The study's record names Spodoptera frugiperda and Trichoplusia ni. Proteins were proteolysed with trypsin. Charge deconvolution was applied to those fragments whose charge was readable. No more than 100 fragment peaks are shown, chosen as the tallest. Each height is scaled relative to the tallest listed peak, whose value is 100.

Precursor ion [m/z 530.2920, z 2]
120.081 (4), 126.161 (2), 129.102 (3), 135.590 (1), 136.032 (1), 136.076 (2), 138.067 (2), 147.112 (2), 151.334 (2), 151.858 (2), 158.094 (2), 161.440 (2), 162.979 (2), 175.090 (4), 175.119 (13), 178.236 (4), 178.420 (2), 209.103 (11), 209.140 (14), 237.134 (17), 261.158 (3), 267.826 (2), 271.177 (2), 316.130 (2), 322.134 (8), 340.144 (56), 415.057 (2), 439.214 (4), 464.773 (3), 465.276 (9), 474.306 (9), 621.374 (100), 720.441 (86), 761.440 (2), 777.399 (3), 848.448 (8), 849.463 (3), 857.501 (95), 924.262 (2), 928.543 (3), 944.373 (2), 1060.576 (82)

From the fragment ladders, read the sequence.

Given a precursor m/z of 530.2920 and a charge of 2+, the neutral mass equals 1058.569 Da.

Here is the y series, read from the C-terminus and starting from water plus a proton (19.018):
y1 175.119: +156.101 = R
y(n) 474.306: +299.187 = residues left unassigned
y(n) 621.374: +147.068 = F
y(n) 720.441: +99.067 = V
y(n) 857.501: +137.060 = H
y(n) 928.543: +71.042 = A
The whole peptide (MH+) lies 131.03 above the last y ion, matching M

The b-ion series, read from the N-terminus, with a start of 1.007 (one proton):
b(n) 340.144: +339.137 = residues left unassigned
b(n) 439.214: +99.070 = V

Putting the steps together: MAHVF(299.187 Da)R. This is not a full sequence.

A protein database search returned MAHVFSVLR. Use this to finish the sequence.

SVL weighs 299.185, for the gap of 299.187.
Total: 1058.570 Da calculated, 1058.569 Da from the precursor.

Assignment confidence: 0.99
Peak labels: {"immonium F": 120.081, "y(1)-NH3": 158.094, "a(2)": 175.090, "y(1)": 175.119, "internal AH": 209.103, "internal HV-CO": 209.140, "internal HV": 237.134, "y(2)-NH3": 271.177, "b(3)-H2O": 322.134, "b(3)": 340.144, "b(4)": 439.214, "y(8)++": 464.773, "y(4)": 474.306, "y(5)": 621.374, "y(6)": 720.441, "y(7)": 857.501, "y(8)": 928.543}